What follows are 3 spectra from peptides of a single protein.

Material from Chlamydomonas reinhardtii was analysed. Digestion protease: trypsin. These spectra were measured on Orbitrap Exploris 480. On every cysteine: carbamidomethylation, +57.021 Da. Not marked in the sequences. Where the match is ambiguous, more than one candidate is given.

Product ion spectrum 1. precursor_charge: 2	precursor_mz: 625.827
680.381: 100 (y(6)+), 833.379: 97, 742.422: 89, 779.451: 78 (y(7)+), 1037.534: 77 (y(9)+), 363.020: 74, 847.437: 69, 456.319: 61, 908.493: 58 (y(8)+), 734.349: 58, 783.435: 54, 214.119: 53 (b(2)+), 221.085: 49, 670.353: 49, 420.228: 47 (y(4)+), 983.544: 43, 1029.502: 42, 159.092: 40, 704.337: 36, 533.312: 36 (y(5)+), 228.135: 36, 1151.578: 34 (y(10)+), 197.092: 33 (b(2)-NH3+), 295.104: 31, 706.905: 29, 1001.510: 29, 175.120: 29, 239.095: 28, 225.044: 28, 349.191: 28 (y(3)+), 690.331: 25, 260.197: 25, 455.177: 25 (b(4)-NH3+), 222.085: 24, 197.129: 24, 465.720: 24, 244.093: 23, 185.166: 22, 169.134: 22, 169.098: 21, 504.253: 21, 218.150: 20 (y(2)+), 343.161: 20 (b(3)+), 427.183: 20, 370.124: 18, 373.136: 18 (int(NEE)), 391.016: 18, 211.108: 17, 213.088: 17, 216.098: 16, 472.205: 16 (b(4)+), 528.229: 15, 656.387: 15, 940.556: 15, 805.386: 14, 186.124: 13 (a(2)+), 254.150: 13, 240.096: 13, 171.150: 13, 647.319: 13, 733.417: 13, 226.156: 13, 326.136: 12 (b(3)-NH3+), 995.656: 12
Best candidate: VNEEVFIAMAK
Match confidence: firm
Probable second peptide in the scan: GIDRFDEPVLSM[Oxidation]RPLD, charge 3, m/z 625.98; its peaks: y(5)+ 647.319, b(6)+ 704.337, y(6)+ 734.349, b(7)+ 833.379, y(7)+ 847.437, b(9)+ 1029.502

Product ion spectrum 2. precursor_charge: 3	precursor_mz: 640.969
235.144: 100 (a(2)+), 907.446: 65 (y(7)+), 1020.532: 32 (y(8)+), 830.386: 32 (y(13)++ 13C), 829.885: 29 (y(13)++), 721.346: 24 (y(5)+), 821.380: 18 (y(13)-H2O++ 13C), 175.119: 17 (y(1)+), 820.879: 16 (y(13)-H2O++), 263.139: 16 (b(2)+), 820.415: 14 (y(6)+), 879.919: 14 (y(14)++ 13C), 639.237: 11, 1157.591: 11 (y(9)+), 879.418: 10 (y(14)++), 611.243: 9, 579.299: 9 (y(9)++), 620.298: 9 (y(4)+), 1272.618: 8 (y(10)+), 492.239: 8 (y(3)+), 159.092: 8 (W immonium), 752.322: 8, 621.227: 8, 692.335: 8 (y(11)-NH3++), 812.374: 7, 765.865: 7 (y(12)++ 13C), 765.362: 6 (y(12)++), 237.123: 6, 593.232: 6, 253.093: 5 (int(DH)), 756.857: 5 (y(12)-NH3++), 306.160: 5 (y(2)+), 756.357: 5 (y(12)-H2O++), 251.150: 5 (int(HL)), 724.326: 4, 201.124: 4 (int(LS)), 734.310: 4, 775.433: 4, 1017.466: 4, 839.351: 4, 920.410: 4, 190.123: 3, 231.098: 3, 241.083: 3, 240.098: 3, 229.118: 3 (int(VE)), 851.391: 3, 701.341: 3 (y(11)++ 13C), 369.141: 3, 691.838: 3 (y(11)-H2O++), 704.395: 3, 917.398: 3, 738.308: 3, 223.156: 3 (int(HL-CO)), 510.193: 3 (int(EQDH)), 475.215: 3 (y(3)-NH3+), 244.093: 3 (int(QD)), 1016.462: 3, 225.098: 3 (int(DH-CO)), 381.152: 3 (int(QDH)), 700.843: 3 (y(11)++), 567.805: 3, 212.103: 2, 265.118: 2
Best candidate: YVEEQDHLSVTQWMR
Match confidence: firm

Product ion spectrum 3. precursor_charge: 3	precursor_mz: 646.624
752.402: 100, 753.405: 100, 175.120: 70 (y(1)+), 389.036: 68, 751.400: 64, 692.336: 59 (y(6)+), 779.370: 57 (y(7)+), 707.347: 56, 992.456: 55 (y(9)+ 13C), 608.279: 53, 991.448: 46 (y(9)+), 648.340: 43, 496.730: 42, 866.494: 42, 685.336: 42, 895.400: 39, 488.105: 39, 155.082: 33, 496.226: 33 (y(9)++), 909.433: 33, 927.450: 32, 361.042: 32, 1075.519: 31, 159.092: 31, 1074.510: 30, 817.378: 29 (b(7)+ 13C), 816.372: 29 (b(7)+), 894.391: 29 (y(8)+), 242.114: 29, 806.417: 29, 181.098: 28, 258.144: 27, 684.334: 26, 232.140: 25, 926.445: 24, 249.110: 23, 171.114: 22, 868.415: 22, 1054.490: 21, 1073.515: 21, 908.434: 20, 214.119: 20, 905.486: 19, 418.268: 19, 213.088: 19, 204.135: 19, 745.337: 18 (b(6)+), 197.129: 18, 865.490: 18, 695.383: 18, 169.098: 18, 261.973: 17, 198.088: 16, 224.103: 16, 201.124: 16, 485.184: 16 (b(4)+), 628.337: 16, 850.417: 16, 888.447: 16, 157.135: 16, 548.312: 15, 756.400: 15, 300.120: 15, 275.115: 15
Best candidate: EHSMIFAMPDSPGEFSR
Match confidence: firm

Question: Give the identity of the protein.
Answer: Phytoene dehydrogenase (PDS, Q6J213).

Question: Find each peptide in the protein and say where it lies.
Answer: EHSMIFAMPDSPGEFSR (154-170), YVEEQDHLSVTQWMR (215-229), VNEEVFIAMAK (237-247).

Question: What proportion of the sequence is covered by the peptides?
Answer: They cover 8% of the protein, 43 of its 564 residues.